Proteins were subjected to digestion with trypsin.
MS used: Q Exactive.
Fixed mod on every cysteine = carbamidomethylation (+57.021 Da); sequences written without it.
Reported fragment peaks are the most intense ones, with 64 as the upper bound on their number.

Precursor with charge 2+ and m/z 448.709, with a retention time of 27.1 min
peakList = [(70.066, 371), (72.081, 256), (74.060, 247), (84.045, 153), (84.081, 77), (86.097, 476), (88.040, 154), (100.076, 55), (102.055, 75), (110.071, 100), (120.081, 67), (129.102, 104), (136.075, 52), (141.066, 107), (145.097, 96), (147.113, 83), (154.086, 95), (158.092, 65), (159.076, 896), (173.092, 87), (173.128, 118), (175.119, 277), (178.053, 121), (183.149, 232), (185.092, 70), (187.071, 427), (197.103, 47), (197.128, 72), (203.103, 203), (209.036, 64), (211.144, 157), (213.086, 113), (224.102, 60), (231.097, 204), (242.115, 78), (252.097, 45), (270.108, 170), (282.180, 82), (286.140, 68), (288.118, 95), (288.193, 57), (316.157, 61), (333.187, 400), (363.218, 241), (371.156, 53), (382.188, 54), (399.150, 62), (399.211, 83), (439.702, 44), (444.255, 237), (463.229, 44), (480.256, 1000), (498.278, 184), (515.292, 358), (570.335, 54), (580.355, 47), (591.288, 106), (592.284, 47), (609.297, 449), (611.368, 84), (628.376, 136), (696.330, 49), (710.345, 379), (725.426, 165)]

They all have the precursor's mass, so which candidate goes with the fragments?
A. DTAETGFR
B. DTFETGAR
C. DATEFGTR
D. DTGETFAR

Pick C, DATEFGTR. b and y ions matched: 4 for A, 1 for B, 7 for C and 1 for D.

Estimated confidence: 0.99
Annotation: 74.06 -> imm. T, 84.05 -> imm. E-18, 88.04 -> a1, 102.06 -> imm. E, 120.08 -> imm. F, 145.10 -> int. AT-28, 158.09 -> y1-17, 159.08 -> a2, 173.09 -> int. AT, 175.12 -> y1, 187.07 -> b2, 203.10 -> int. TE-28, 213.09 -> int. TE-18, 231.10 -> int. TE, 270.11 -> b3-18, 288.12 -> b3, 316.16 -> y3-17, 333.19 -> y3, 382.19 -> y7-18^2, 399.15 -> b4-18, 439.70 -> precursor-18^2, 463.23 -> y4-17, 480.26 -> y4, 591.29 -> y5-18, 609.30 -> y5, 710.35 -> y6